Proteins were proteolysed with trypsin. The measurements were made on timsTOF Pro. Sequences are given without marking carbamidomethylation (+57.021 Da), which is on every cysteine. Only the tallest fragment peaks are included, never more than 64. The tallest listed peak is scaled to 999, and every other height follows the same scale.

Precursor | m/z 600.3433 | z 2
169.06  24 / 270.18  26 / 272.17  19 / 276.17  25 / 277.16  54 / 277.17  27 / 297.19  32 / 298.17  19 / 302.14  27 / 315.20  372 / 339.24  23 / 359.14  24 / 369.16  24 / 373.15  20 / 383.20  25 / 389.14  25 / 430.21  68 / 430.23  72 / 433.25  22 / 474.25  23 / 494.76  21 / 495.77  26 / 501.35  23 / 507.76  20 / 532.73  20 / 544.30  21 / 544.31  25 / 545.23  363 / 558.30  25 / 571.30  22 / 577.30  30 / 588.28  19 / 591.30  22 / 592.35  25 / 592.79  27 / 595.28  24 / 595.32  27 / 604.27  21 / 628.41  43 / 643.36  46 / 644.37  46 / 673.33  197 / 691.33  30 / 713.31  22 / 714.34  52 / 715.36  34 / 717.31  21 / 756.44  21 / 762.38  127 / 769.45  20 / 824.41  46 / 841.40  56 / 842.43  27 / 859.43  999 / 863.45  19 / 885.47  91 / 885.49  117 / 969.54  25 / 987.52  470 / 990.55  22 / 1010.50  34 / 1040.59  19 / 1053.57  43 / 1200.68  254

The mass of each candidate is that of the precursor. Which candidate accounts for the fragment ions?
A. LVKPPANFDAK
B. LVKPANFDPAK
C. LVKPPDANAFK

Option B: LVKPANFDPAK. b and y ion matches: 5 for A, 9 for B and 5 for C.

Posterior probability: 0.99
Fragment annotation:
297.19 y3-H2O
298.17 y3-NH3
315.20 y3
430.21 internal PANF
430.23 y4
545.23 internal PANFD
577.30 y5
673.33 y6-H2O
691.33 y6
762.38 y7
859.43 y8
885.49 b8
987.52 y9
1053.57 b10